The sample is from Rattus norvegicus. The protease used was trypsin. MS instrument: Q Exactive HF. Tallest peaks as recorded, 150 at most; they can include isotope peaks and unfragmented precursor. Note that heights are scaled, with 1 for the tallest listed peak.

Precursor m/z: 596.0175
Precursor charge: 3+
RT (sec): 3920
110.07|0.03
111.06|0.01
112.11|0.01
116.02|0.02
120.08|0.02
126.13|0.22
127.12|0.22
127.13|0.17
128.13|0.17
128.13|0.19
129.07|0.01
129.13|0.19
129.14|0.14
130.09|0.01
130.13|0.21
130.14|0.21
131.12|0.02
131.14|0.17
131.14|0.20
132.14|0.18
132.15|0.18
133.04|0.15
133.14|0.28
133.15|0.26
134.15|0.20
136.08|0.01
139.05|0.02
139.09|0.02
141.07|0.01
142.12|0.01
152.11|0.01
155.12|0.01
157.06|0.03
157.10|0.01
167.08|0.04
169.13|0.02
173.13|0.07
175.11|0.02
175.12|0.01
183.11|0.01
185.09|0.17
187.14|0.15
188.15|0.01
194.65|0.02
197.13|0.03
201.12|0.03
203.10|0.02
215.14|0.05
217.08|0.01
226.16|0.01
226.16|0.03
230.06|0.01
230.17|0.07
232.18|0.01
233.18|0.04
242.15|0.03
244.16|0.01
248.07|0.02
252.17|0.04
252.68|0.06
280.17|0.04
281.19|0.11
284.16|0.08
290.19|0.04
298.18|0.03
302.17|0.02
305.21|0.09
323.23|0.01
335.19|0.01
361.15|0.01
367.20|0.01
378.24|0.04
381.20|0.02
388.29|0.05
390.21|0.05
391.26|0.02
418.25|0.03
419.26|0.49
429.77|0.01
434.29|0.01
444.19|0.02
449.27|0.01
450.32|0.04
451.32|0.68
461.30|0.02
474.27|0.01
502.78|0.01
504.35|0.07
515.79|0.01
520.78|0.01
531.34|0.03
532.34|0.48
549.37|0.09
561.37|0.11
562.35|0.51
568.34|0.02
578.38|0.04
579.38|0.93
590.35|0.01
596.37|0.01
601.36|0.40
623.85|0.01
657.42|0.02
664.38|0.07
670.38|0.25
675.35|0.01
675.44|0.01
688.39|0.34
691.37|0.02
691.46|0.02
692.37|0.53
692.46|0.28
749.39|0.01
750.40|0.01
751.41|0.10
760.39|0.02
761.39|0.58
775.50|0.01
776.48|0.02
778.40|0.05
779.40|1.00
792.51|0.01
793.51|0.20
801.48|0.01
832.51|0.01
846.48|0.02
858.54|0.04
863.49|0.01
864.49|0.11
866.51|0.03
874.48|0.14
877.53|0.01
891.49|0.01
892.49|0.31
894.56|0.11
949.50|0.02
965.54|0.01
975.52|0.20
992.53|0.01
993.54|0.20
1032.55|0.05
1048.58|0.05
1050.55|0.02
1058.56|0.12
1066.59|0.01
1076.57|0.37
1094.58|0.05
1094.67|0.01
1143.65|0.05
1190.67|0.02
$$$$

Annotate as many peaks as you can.
- 451.32: y1
- 226.16: y1++
- 579.38: y2
- 290.19: y2++
- 692.46: y3
- 793.51: y4
- 894.56: y5
- 1094.67: y7
- 419.26: b1
- 532.34: b2
- 692.37: b3
- 779.40: b4
- 892.49: b5
- 993.54: b6
- 1094.58: b7
- 434.29: y1-NH3
- 561.37: y2-H2O
- 562.35: y2-NH3
- 675.44: y3-NH3
- 775.50: y4-H2O
- 776.48: y4-NH3
- 877.53: y5-NH3
- 675.35: b3-NH3
- 761.39: b4-H2O
- 874.48: b5-H2O
- 975.52: b6-H2O
- 1076.57: b7-H2O
- 391.26: a1
- 504.35: a2
- 664.38: a3
- 751.41: a4
- 864.49: a5
- 965.54: a6
- 1066.59: a7
- 590.35: precursor-NH3+++
- 173.13: int SL-CO
- 175.11: int TT-CO
- 183.11: int SL-H2O
- 185.09: int TT-H2O
- 187.14: int LT-CO
- 197.13: int LT-H2O
- 201.12: int SL
- 203.10: int TT
- 215.14: int LT
- 230.06: int C[Carbamidomethyl]S-H2O
- 242.15: int IQ
- 248.07: int C[Carbamidomethyl]S
- 284.16: int SLT-H2O
- 302.17: int SLT
- 361.15: int IC[Carbamidomethyl]S
- 133.04: imm. C(cam)
- 305.21: whole tag
- 126.13: reporter ion
- 127.12: reporter ion
- 127.13: reporter ion
- 128.13: reporter ion
- 128.13: reporter ion
- 129.13: reporter ion
- 129.14: reporter ion
- 130.13: reporter ion
- 130.14: reporter ion
- 131.14: reporter ion
- 131.14: reporter ion
- 132.14: reporter ion
- 132.15: reporter ion
- 133.14: reporter ion
- 133.15: reporter ion
- 134.15: reporter ion
- 188.15: int LT-CO iso1

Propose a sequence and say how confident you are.
[TMTpro]-NIC[Carbamidomethyl]SLTTIQK[TMTpro] - secure, 99%

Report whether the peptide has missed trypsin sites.
No, none.